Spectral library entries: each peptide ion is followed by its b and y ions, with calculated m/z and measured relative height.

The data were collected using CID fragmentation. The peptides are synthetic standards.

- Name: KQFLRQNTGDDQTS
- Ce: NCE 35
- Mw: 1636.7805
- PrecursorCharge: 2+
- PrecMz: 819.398
257.161	2 b2
335.156	8 y3
404.229	3 b3
450.183	8 y4
508.785	2 b8++
517.313	10 b4
537.296	3 b9++
561.245	1 y10++
565.210	6 y5
594.810	72 b10++
617.787	2 y11++
622.231	13 y6
652.323	40 b11++
673.414	19 b5
691.321	3 y12++
716.352	46 b12++
723.279	14 y7
755.350	14 y13++
766.876	100 b13++
801.473	78 b6
837.322	3 y8
915.516	24 b7
965.381	5 y9
1016.564	18 b8
1073.585	29 b9
1121.482	21 y10
1188.612	98 b10
1234.566	9 y11
1303.639	50 b11
1381.634	22 y12
1509.693	7 y13

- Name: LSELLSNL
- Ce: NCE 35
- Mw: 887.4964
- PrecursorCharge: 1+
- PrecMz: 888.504
330.166	29 b3
333.177	4 y3
443.250	54 b4
446.261	26 y4
556.334	100 b5
559.345	22 y5
643.366	44 b6
688.388	18 y6
757.409	96 b7
775.420	12 y7

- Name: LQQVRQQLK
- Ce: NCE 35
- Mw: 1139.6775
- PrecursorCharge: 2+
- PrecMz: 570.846
242.150	51 b2
258.661	4 y4++
260.197	24 y2
313.193	1 b5++
370.208	35 b3
377.222	8 b6++
386.245	3 y6++
388.255	4 y3
441.251	72 b7++
450.275	36 y7++
469.277	13 b4
497.793	37 b8++
514.304	68 y8++
516.314	17 y4
625.378	35 b5
672.415	50 y5
753.437	38 b6
771.484	49 y6
881.495	82 b7
899.542	100 y7
994.579	99 b8
1027.601	1 y8

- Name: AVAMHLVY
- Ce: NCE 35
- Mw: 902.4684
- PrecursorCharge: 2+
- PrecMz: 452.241
171.113	11 b2
182.081	46 y1
242.150	2 b3
281.150	2 y2
361.705	11 b7++
367.189	2 y6++
373.190	1 b4
394.234	1 y3
416.723	2 y7++
531.293	2 y4
623.333	4 b6
662.333	4 y5
722.402	100 b7
733.370	43 y6

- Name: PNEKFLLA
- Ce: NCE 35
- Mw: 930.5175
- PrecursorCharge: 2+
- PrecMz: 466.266
203.139	13 y2
212.103	11 b2
341.146	13 b3
365.200	5 b6++
421.742	100 b7++
591.386	9 y5
616.309	5 b5
720.429	20 y6
729.393	31 b6
834.472	15 y7
842.477	7 b7

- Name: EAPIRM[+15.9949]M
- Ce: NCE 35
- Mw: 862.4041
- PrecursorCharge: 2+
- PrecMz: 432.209
150.058	2 y1
201.087	4 b2
297.094	5 y2
332.169	100 y5++
357.684	3 b6++
367.688	3 y6++
411.224	37 b4
453.195	33 y3
566.279	9 y4
567.325	2 b5
663.332	15 y5
714.360	1 b6

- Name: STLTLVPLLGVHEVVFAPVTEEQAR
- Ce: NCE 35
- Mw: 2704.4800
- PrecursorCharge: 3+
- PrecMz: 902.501
367.177	1 y6++
465.238	11 y8++
500.757	4 y9++
503.257	3 y4
516.303	3 b5
574.291	3 y10++
615.371	7 b6
616.374	2 b12++
623.825	2 y11++
632.300	4 y5
712.424	1 b7
730.430	2 b14++
733.348	8 y6
779.964	9 b15++
806.410	2 y14++
832.416	4 y7
853.498	6 b16++
884.455	8 y16++
889.017	48 b17++
929.469	67 y8
937.543	2 b18++
938.592	2 b9
940.997	1 y17++
987.077	4 b19++
1000.506	12 y9
1037.601	7 b20++
1046.065	100 y19++
1095.599	48 y20++
1102.122	1 b21++
1147.574	12 y10
1152.141	14 y21++
1166.644	1 b22++
1202.665	15 y22++
1230.673	2 b23++
1231.741	2 b12
1246.643	6 y11
1259.207	2 y23++
1266.191	4 b24++
1459.852	2 b14
1558.920	3 b15
1705.989	1 b16
1777.026	4 b17

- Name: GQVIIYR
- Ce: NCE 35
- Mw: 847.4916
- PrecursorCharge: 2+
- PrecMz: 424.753
175.119	13 y1
186.087	53 b2
285.156	49 b3
332.213	5 y5++
338.182	16 y2
396.242	7 y6++
398.240	22 b4
451.266	32 y3
511.324	13 b5
564.350	100 y4
663.419	73 y5
674.387	5 b6

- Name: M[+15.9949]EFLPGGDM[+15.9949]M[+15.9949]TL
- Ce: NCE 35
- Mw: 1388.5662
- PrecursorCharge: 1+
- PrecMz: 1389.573
424.154	1 b3
527.220	2 y4
537.238	2 b4
853.343	100 y8
863.360	3 b8
966.427	14 y9
1010.396	2 b9
1113.495	6 y10
1157.431	4 b10
1258.479	7 b11

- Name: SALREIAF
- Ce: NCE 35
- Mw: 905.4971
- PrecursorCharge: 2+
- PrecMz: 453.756
159.076	3 b2
166.086	55 y1
237.123	35 y2
272.160	2 b3
335.698	2 b6++
350.207	2 y3
371.216	21 b7++
374.721	5 y6++
410.240	4 y7++
428.262	3 b4
479.250	1 y4
557.304	2 b5
635.351	4 y5
670.388	55 b6
741.425	100 b7
748.435	12 y6

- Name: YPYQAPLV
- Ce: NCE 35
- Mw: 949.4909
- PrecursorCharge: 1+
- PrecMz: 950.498
328.223	11 y3
399.260	6 y4
424.187	4 b3
527.319	4 y5
552.245	17 b4
623.282	100 b5
690.382	2 y6
720.335	3 b6
787.435	5 y7
833.419	32 b7